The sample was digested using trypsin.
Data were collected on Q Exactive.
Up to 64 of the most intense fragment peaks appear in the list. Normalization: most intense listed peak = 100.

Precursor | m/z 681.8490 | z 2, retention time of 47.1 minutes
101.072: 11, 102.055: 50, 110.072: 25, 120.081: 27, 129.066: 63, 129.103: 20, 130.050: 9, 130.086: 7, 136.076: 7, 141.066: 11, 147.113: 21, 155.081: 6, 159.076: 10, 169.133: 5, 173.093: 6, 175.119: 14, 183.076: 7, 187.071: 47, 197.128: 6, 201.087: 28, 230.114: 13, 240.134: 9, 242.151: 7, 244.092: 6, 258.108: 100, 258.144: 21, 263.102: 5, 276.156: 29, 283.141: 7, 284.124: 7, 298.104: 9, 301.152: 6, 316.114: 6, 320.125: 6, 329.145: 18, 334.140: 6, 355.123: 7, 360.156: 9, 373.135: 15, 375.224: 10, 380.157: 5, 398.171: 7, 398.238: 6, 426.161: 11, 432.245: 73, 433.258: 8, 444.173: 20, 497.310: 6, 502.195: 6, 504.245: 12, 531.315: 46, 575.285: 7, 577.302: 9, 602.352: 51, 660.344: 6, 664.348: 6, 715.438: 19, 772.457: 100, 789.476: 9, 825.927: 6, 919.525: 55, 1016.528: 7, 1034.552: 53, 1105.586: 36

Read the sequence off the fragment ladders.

Given a precursor m/z of 681.8490 and a charge of 2+, the neutral mass equals 1361.683 Da.

y series | from C-terminus | start H2O + H+ (19.018):
y1 147.113: +128.095 = K
y2 276.156: +129.043 = E
y3 375.224: +99.068 = V
y4 432.245: +57.021 = G
y5 531.315: +99.070 = V
y6 602.352: +71.037 = A
y7 715.438: +113.086 = L/I
y8 772.457: +57.019 = G
y9 919.525: +147.068 = F
y10 1034.552: +115.027 = D
y11 1105.586: +71.034 = A
From the final y ion to the full peptide (MH+): 257.10 = a gap, perhaps A + W, or E + Q

b series | from N-terminus | start H+ (1.007):
b ion 129.066: +128.059 = a gap, perhaps Q, or A + G
b ion 258.108: +129.042 = E
b ion 329.145: +71.037 = A
b ion 444.173: +115.028 = D

These singly charged ions give only part of the sequence: <gap 128.059>EADFGLAVGVEK. L is written for L/I.

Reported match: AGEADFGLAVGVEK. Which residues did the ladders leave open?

128.059 = AG (calculated 128.059)
The whole peptide comes to 1361.683 Da, against 1361.683 measured.

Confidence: confident, 99%
Peak assignments:
  147.113 y1
  276.156 y2
  375.224 y3
  432.245 y4
  531.315 y5
  602.352 y6
  715.438 y7
  772.457 y8
  919.525 y9
  1034.552 y10
  1105.586 y11
  129.066 b2
  258.108 b3
  329.145 b4
  444.173 b5
  129.103 y1-H2O
  130.086 y1-NH3
  258.144 y2-H2O
  426.161 b5-H2O
  101.072 a2
  230.114 a3
  301.152 a4
  159.076 int GE-CO
  173.093 int EA-CO
  183.076 int EA-H2O
  187.071 int GE
  201.087 int EA
  242.151 int GLA
  263.102 int DF
  298.104 int EAD-H2O
  316.114 int EAD
  320.125 int DFG
  334.140 int ADF
  373.135 int GEAD
  102.055 E immonium
  120.081 F immonium